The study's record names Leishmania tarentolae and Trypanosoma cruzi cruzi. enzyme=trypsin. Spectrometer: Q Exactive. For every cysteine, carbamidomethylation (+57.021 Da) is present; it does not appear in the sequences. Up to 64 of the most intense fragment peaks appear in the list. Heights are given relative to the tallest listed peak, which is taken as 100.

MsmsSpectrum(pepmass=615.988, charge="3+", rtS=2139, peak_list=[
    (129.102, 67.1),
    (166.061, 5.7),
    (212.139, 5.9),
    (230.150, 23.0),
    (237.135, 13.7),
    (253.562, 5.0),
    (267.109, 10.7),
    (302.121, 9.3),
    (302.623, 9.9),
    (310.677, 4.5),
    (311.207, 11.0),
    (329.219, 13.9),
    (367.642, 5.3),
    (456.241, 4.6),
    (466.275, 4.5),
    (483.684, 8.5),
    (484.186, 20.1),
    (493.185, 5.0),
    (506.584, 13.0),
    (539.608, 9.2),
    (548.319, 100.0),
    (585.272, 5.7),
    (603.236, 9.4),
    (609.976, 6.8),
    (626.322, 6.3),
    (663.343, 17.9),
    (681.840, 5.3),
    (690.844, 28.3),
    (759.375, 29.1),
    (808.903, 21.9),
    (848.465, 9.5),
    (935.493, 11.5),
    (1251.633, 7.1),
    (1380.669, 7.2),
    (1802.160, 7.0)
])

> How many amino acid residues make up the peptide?
The peptide has 17 residues.

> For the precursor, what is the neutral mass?
The value is 1844.942 Da, the product of (m/z − 1.00728) and 3.

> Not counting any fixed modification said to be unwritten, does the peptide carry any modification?
No.

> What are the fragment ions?
548.319 (y4); 663.343 (y5); 848.465 (y7); 935.493 (y8); 1251.633 (y12); 626.322 (y12^2); 1380.669 (y13); 690.844 (y13^2); 759.375 (y14^2); 506.584 (y14^3); 808.903 (y15^2); 539.608 (y15^3); 230.150 (b2); 329.219 (b3); 466.275 (b4); 456.241 (b9^2); 681.840 (y13-18^2); 212.139 (b2-18); 311.207 (b3-18); 609.976 (parent-18^3); 237.135 (internal VH); 267.109 (internal HE)

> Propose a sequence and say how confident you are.
TKVHEGTGTSGKDPYLR (confident, 99%)